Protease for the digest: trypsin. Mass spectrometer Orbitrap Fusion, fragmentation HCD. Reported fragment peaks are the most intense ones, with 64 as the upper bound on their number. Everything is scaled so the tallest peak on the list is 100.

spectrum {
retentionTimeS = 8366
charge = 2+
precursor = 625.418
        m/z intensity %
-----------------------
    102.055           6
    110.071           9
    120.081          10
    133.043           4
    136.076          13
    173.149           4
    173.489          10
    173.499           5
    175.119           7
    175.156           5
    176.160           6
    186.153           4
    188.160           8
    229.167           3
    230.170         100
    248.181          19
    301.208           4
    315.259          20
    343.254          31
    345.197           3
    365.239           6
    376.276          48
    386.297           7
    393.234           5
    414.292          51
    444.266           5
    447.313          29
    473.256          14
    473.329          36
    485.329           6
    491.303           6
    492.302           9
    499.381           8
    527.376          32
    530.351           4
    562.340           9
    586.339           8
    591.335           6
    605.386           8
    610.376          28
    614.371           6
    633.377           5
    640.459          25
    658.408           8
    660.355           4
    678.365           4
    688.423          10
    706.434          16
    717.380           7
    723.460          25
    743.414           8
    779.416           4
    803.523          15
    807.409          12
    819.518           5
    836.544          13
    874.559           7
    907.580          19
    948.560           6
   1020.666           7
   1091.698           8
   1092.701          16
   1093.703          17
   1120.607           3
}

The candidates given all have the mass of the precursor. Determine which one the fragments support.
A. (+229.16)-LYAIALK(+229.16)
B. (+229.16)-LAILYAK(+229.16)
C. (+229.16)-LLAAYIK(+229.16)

Pick B, (+229.16)-LAILYAK(+229.16). Ion types: b and y; matched: 4 for A, 12 for B and 6 for C.

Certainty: 99%
Peaks accounted for: y1 376.276, y2 447.313, y3 610.376, y4 723.460, y5 836.544, y6 907.580, b1 343.254, b2 414.292, b3 527.376, b4 640.459, b5 803.523, b6 874.559, y4-NH3 706.434, y5-NH3 819.518, a1 315.259, a2 386.297, a3 499.381, immonium Y 136.076, intact tag 230.170